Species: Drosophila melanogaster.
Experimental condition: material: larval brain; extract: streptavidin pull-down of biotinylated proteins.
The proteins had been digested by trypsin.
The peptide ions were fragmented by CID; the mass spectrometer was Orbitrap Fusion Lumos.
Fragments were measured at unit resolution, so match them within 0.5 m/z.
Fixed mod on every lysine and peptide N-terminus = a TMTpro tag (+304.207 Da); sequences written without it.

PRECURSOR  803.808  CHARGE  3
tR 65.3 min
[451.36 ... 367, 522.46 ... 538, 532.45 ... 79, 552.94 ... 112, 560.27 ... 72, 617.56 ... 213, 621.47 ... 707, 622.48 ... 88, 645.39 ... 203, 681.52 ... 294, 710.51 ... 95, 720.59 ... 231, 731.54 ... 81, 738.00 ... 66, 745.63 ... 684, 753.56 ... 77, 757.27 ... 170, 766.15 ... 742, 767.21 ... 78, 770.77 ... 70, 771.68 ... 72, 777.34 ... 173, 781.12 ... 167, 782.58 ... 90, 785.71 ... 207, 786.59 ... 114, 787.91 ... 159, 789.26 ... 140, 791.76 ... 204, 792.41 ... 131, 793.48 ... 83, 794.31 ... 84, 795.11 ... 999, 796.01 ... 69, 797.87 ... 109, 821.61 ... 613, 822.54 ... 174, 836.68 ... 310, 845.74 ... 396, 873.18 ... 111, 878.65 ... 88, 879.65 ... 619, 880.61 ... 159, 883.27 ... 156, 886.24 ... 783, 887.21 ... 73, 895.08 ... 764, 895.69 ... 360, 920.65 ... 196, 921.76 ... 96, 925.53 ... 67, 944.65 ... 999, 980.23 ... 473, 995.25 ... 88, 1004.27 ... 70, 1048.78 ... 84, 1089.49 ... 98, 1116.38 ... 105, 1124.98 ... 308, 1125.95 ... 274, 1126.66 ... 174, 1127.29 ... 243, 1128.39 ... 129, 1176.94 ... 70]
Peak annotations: y1 451.36, y2 522.46, y3 621.47, y4 720.59, y5 821.61, y6 920.65, y7 1048.78, y8 1176.94, y12++ 766.15, y14++ 883.27, b2 532.45, b3 645.39, b5 879.65, b8++ 552.94, b10++ 681.52, b11++ 745.63, b12++ 795.11, b13++ 845.74, b14++ 895.08, b15++ 944.65, b16++ 980.23, b13-H2O++ 836.68, b14-H2O++ 886.24, b9++ or a3 617.56, precursor-H2O+++ 797.87, y3 isotope 622.48, y5 isotope 822.54, b5 isotope 880.61, y6 isotope 921.76
Top hit: VQLPHPGAEQQVTVVAK
Estimated confidence: confident
Modifications: only the fixed ones
Formula: C96[13C]14H183N25[15N]4O30
Share of listed intensity explained: 71%
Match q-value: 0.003
Precursor neutral mass: 2408.402 Da
Order taken from the database: V1-Q2, P4-H5, P6-A8